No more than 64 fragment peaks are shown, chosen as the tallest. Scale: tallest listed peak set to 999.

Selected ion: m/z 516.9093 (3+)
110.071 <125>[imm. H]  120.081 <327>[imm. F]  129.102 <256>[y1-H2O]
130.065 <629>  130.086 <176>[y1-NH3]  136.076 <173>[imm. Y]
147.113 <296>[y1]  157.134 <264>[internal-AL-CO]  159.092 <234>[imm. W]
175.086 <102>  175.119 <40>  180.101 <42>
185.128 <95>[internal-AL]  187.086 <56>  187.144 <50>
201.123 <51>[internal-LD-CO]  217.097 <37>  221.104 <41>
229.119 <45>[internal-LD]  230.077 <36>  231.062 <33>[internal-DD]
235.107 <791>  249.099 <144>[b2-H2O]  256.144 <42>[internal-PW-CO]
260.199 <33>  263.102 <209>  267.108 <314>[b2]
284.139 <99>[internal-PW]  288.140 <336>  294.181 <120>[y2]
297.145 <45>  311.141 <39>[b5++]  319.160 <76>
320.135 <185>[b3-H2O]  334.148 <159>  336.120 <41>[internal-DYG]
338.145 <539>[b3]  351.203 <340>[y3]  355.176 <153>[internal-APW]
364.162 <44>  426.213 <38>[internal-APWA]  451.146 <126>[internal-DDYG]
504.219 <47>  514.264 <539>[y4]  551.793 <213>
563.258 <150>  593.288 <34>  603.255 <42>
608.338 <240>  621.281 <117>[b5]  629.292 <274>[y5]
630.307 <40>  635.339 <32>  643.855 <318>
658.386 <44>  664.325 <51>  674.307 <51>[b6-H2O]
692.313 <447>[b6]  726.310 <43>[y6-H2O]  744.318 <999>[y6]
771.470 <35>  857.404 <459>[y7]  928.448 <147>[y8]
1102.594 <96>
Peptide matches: {"EHAPWALDDYGFK": 0.99}
Elemental formula: C73H97N17O21
Bonds covered: 10 of 12
Source protein: 3-isopropylmalate dehydratase small subunit (leuD, P94568)
Protein positions: 84-96
Residues whose order the peaks leave open: E1-H2, P4-W5

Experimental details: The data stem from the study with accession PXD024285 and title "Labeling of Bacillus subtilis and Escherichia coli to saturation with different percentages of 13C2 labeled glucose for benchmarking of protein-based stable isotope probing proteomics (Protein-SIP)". The study's record names Escherichia coli and Bacillus subtilis subsp. subtilis 6051-HGW. Sample details: strain: ATCC 6051; material: cells; medium: Bacillus minimal medium with glucose; treatment: glucose-2-13C labeling; dose: 0% 13C2 glucose (natural abundance). Peptides were generated by digestion with trypsin. Tandem mass spectra were obtained on Q Exactive Plus by means of HCD fragmentation.